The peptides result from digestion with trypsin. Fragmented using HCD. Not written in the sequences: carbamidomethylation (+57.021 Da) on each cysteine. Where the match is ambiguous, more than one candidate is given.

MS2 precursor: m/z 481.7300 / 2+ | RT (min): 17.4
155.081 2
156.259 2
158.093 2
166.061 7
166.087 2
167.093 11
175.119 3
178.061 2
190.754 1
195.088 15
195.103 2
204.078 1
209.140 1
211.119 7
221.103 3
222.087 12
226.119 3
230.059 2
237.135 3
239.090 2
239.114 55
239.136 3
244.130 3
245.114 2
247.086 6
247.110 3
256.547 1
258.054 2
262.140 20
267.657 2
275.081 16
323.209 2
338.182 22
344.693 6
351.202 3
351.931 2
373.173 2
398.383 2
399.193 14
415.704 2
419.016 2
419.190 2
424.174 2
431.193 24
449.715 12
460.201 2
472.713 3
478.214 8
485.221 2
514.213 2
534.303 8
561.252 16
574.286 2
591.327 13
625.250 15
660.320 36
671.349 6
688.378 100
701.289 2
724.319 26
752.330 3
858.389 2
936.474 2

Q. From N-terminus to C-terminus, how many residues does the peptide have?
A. Peptide length = 8 residues.

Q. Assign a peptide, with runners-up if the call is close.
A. NCPGPVYR [98%]

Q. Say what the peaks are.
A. 158.093 = y1-NH3, 175.119 = y1, 247.086 = a2, 258.054 = b2-NH3, 267.657 = y4++, 275.081 = b2, 338.182 = y2, 344.693 = y6++, 351.202 = internal-PGPV, 534.303 = y4, 591.327 = y5, 671.349 = y6-NH3, 688.378 = y6

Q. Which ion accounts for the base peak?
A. That's y6 at m/z 688.378, in other words the last 6 residues (PGPVYR), charge 1+.

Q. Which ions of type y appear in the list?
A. y1, y2, y4, y5 and y6.

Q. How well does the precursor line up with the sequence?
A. Expected m/z 481.7293; deviation +1.5 ppm.